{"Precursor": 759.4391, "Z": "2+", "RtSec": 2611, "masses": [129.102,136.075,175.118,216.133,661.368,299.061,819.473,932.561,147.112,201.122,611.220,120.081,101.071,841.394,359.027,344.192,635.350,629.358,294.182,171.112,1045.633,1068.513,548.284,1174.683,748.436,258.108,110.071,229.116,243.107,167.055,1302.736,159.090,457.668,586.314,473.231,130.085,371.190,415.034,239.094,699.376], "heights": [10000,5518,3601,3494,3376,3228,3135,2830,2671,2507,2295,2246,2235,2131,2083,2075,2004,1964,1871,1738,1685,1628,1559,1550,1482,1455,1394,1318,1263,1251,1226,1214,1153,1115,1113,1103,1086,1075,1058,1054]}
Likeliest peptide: SKQEILAINQVFK
P(correct): 99%
Mods: none
Theoretical neutral mass: 1516.8613 Da
Mass error: +1.5 ppm
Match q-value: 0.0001
Source protein: Pyrethroid hydrolase Ces2a (Ces2a, Q8QZR3)
Position in protein: 295-307
Organism: Mus musculus
Measured neutral mass: 1516.864 Da
Identified fragments: 101.07 -> imm(Q); 120.08 -> imm(F); 129.10 -> y1-H2O; 130.09 -> y1-NH3; 147.11 -> y1; 216.13 -> b2; 294.18 -> y2; 344.19 -> b3; 371.19 -> int(QEI); 473.23 -> b4; 586.31 -> b5; 635.35 -> y5; 748.44 -> y6; 819.47 -> y7; 932.56 -> y8; 1045.63 -> y9; 1174.68 -> y10; 1302.74 -> y11

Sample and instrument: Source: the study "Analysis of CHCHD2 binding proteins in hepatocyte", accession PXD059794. Taxon: Mus musculus. Adenoviral human CHCHD2 overexpression in primary mouse hepatocytes; lysate precleared with protein A/G agarose, immunoprecipitated with anti-CHCHD2 or rabbit IgG, eluted in SDS loading buffer at 95°C; LC-MS/MS on Q Exactive HF. Recorded for this sample: material: primary hepatocytes; genotype: overexpression of human CHCHD2 (adenovirus); extract: co-immunoprecipitation eluate. Protein digestion was performed with trypsin. Tandem mass spectra were obtained on Q Exactive HF.